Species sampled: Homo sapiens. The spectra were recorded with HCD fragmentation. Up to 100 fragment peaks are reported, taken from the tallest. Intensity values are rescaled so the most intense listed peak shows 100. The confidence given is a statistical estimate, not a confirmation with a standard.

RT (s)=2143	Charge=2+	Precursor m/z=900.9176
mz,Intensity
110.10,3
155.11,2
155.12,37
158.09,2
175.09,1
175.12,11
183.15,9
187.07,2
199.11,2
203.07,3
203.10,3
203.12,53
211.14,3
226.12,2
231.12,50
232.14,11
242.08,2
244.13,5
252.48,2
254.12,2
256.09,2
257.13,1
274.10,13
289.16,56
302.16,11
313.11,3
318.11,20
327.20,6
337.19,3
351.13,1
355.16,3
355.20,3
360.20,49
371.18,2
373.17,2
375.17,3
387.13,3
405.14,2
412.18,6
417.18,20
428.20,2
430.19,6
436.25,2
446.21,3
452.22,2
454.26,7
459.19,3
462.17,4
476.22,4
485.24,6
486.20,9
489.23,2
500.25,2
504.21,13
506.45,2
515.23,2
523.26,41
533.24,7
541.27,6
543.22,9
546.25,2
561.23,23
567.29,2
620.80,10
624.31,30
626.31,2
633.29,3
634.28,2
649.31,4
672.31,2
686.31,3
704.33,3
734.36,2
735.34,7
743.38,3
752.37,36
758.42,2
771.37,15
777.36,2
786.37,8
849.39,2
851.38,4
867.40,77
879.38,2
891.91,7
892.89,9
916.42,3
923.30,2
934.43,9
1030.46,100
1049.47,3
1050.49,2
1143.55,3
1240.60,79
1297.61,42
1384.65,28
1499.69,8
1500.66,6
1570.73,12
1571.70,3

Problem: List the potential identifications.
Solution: VMADSGPIYDQTYAGGR - 99%

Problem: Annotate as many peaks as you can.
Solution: 175.12 y1; 232.14 y2; 289.16 y3; 360.20 y4; 523.26 y5; 624.31 y6; 752.37 y7; 867.40 y8; 1030.46 y9; 1143.55 y10; 1240.60 y11; 620.80 y11^2; 1297.61 y12; 649.31 y12^2; 1384.65 y13; 1499.69 y14; 1570.73 y15; 851.38 y16^2; 231.12 b2; 302.16 b3; 417.18 b4; 504.21 b5; 561.23 b6; 771.37 b8; 934.43 b9; 1049.47 b10; 158.09 y1-17; 734.36 y7-18; 735.34 y7-17; 849.39 y8-18; 486.20 b5-18; 543.22 b6-18; 916.42 b9-18; 203.12 a2; 476.22 a5; 533.24 a6; 743.38 a8; 891.91 precursor-18^2; 183.15 int PI-28; 187.07 int AD; 203.07 int DS; 211.14 int PI; 256.09 int ADS-18; 274.10 int ADS; 318.11 int MAD; 355.20 int SGPI; 405.14 int MADS; 489.23 int PIYD

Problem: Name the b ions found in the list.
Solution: b2, b3, b4, b5, b6, b8, b9 and b10.